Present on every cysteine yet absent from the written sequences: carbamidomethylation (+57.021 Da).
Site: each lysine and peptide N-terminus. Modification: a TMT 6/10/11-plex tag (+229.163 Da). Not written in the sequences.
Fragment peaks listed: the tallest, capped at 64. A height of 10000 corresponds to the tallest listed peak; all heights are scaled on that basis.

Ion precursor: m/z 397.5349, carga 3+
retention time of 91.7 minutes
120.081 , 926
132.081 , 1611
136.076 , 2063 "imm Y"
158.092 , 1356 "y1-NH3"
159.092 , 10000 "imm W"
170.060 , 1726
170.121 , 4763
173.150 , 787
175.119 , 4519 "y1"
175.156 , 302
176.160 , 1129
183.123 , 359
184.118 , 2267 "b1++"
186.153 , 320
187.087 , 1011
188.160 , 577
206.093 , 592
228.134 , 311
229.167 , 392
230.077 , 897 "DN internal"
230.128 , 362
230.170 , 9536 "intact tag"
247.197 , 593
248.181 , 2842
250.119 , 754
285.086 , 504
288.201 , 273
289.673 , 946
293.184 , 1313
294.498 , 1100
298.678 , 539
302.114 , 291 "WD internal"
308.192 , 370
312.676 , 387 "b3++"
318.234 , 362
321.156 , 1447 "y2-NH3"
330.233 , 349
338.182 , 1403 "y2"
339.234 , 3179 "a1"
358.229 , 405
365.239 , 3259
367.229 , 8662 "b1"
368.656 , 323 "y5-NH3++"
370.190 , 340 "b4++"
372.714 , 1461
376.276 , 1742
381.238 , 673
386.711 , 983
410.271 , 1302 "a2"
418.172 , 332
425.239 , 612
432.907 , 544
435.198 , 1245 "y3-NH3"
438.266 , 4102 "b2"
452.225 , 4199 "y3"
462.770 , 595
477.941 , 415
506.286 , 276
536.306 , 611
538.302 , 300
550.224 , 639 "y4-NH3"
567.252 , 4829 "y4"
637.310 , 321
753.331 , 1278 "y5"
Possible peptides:
1. HAWDNYR | 0.99
Mods: only the fixed ones; Monoisotopic mass: 1189.5831 Da; Bonds covered: 6 of 6; From protein: Mannosyl-oligosaccharide 1,2-alpha-mannosidase IB (MAN1A2, O60476); Residues: 190-196; Organism: Homo sapiens; Order taken from the database: none

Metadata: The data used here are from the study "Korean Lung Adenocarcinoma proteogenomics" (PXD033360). The sample under study is from Homo sapiens. Proteolytic enzyme: trypsin. Mass spectrometer: Q Exactive. Fragmentation method: HCD.